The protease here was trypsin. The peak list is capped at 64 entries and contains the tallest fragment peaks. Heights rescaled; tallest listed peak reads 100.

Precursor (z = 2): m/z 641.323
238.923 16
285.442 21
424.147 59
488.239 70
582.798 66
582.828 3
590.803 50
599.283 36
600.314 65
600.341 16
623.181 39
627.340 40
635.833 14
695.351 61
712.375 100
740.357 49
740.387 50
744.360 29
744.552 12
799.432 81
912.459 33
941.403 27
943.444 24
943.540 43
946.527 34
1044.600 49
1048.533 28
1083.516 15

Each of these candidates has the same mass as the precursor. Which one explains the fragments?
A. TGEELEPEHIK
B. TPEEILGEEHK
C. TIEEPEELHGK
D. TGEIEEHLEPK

The answer is B.

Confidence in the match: 99%
Interpreted peaks: y10++ = 590.80, y5+ = 599.28, y6-NH3+ = 695.35, y6+ = 712.38, b7+ = 740.39